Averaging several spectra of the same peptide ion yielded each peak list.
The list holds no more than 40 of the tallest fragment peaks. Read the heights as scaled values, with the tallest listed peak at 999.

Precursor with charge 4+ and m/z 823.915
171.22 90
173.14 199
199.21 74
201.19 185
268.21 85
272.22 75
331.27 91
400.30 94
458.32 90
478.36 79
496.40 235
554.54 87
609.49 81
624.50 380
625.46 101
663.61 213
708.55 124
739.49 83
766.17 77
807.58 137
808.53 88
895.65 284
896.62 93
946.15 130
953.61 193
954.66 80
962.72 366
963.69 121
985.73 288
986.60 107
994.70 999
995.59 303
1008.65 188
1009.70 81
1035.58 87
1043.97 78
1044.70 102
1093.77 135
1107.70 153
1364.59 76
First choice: SLAQPGLLDLVVVPTSGDVSM[Oxidation]EDVDDHRPSK (0.99)
Mods: oxidation on M21
Chemical formula: C140H230N38O51S
Calculated monoisotopic mass: 3291.6293 Da
Explained intensity: 64%
Bonds covered: 13 of 30
Residues the ladder does not order: S1-L2, P5-L10, T15-D18, V19-D23, V24-D25, H27-R28, P29-K31
Marked peaks:
  173.14 a2
  201.19 b2
  272.22 b3
  331.27 y3
  400.30 b4
  554.54 b11^2 or b6
  624.50 y5
  625.46 y5 13C
  663.61 y18^3
  739.49 y6
  766.17 y13^2
  895.65 y16^2 or b9
  946.15 y17^2
  953.61 y8
  954.66 y8 13C
  985.73 y18-18^2
  994.70 y18^2
  1008.65 b10
  1009.70 b10 13C
  1043.97 y19^2
  1093.77 y20^2
  1107.70 b11

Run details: The specimen is from Zea mays. Fragmentation mode: HCD. Fragments were measured at unit resolution, so match them within 0.5 m/z.